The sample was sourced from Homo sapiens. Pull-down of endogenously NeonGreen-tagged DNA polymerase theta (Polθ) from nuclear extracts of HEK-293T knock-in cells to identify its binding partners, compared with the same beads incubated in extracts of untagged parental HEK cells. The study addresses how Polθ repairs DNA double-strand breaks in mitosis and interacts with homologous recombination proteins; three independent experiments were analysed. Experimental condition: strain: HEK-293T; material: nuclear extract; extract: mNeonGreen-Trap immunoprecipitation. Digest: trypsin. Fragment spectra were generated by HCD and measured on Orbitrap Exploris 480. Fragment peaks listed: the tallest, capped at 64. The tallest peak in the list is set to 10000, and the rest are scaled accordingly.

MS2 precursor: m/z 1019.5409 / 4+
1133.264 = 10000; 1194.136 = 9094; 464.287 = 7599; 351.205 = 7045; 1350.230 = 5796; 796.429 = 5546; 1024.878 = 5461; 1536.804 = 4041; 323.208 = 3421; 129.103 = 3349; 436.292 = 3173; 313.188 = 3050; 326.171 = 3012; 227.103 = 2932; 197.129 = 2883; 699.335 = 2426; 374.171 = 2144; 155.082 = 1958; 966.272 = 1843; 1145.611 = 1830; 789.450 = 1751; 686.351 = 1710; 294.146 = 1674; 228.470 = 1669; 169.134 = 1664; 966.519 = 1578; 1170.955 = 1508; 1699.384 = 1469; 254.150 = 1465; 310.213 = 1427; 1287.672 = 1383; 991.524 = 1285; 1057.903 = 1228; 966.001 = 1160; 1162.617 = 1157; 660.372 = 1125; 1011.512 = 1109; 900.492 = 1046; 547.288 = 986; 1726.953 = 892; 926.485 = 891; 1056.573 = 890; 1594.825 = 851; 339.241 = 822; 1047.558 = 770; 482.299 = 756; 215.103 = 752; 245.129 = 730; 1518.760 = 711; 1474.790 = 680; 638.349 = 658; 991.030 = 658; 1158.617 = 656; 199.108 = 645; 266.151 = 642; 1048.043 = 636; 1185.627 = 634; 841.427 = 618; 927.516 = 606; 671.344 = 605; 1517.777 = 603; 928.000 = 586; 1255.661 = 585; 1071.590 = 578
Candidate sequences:
- [Acetyl]-ATPGPVIPEVPFEPSKPPVIEGLSPTVYRNPESFKEK, very likely
Modifications: acetylation on the N-terminus; Formula: C189H292N44O56; Calculated monoisotopic mass: 4074.1354 Da; Backbone bonds with an ion: 13 of 36; From protein: HIG1 domain family member 2A, mitochondrial (HIGD2A, Q9BW72); Position in protein: 2-38; Precursor neutral mass: 4074.134 Da
Annotated peaks:
1133.264 = 10000 = y30³⁺; 1194.136 = 9094 = y21²⁺; 464.287 = 7599 = PGPVI internal; 351.205 = 7045 = PGPV internal; 1350.230 = 5796 = y24²⁺; 796.429 = 5546 = y21³⁺; 1024.878 = 5461 = y27³⁺; 1536.804 = 4041 = y27²⁺; 323.208 = 3421 = KPP internal; 129.103 = 3349 = y1-H2O; 436.292 = 3173 = ?; 313.188 = 3050 = PSK internal; 326.171 = 3012 = PEV internal; 227.103 = 2932 = PE internal; 197.129 = 2883 = PV internal; 699.335 = 2426 = PEVPFE internal; 374.171 = 2144 = PFE internal; 155.082 = 1958 = PG internal; 966.272 = 1843 = ?; 1145.611 = 1830 = y20²⁺; 789.450 = 1751 = ?; 686.351 = 1710 = PFEPSK internal; 294.146 = 1674 = b3-H2O; 228.470 = 1669 = ?; 169.134 = 1664 = PV-CO internal; 966.519 = 1578 = ?; 1170.955 = 1508 = y31³⁺; 1699.384 = 1469 = y30²⁺; 254.150 = 1465 = GPV internal; 310.213 = 1427 = PVI internal; 1287.672 = 1383 = y35³⁺; 991.524 = 1285 = b19²⁺; 1057.903 = 1228 = y28³⁺; 966.001 = 1160 = ?; 1162.617 = 1157 = ?; 660.372 = 1125 = b7-H2O; 1011.512 = 1109 = ?; 900.492 = 1046 = y24³⁺; 547.288 = 986 = b6-H2O; 1726.953 = 892 = ?; 926.485 = 891 = y16²⁺; 1056.573 = 890 = ?; 1594.825 = 851 = y13; 339.241 = 822 = ?; 1047.558 = 770 = y18²⁺; 482.299 = 756 = ?; 215.103 = 752 = b2; 245.129 = 730 = PF internal; 1518.760 = 711 = ?; 1474.790 = 680 = ?; 638.349 = 658 = y5; 991.030 = 658 = ?; 1158.617 = 656 = ?; 199.108 = 645 = TP internal; 266.151 = 642 = ?; 1048.043 = 636 = ?; 1185.627 = 634 = y21-NH3²⁺; 841.427 = 618 = y14²⁺; 927.516 = 606 = ?; 671.344 = 605 = ?; 1517.777 = 603 = ?; 928.000 = 586 = ?; 1255.661 = 585 = ?; 1071.590 = 578 = ?